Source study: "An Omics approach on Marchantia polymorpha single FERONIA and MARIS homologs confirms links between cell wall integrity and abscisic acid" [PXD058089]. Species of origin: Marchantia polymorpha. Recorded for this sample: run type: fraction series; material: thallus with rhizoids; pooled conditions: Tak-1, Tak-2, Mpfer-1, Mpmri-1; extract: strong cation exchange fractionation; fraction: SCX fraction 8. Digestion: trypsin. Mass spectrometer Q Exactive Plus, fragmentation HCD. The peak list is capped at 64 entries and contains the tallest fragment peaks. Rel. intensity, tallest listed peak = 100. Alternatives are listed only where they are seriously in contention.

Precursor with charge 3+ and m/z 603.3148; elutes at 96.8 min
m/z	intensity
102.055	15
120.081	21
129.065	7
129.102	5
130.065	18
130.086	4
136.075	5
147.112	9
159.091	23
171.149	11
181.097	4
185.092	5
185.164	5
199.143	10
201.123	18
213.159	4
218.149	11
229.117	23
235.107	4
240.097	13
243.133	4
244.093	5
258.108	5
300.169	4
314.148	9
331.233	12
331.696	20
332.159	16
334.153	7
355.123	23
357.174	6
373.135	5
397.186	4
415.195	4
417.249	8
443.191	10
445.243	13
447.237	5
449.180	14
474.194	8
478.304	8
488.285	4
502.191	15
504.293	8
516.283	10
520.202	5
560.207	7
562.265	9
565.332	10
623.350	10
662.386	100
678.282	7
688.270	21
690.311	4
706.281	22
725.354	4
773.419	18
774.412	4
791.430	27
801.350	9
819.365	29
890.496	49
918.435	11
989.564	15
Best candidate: EQDFWLVVEPSFLAK
Match probability: 99%
Modifications: none
Chemical formula: C87H126N18O24
Theoretical neutral mass: 1806.9192 Da
Error: +1.8 ppm
Backbone bonds with an ion: 13 of 14
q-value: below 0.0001
Fragment annotation:
102.055	15	a1
120.081	21	immonium F
129.065	7	?
129.102	5	y1-H2O
130.065	18	?
130.086	4	y1-NH3
136.075	5	?
147.112	9	y1
159.091	23	immonium W
171.149	11	internal VV-CO
181.097	4	?
185.092	5	internal PS
185.164	5	internal LV-CO
199.143	10	internal VV
201.123	18	y2-NH3
213.159	4	internal LV
218.149	11	y2
229.117	23	internal VE
235.107	4	internal SF
240.097	13	b2-H2O
243.133	4	?
244.093	5	internal QD
258.108	5	b2
300.169	4	internal WL
314.148	9	internal PSF-H2O
331.233	12	y3
331.696	20	y6^2+
332.159	16	internal PSF
334.153	7	internal FW
355.123	23	b3-H2O
357.174	6	?
373.135	5	b3
397.186	4	?
415.195	4	?
417.249	8	?
443.191	10	?
445.243	13	internal PSFL
447.237	5	internal FWL
449.180	14	internal DFW
474.194	8	?
478.304	8	y4
488.285	4	?
502.191	15	b4-H2O
504.293	8	?
516.283	10	internal PSFLA
520.202	5	b4
560.207	7	?
562.265	9	internal DFWL
565.332	10	y5
623.350	10	?
662.386	100	y6
678.282	7	a5
688.270	21	b5-H2O
690.311	4	?
706.281	22	b5
725.354	4	?
773.419	18	y7-H2O
774.412	4	?
791.430	27	y7
801.350	9	b6-H2O
819.365	29	b6
890.496	49	y8
918.435	11	b7
989.564	15	y9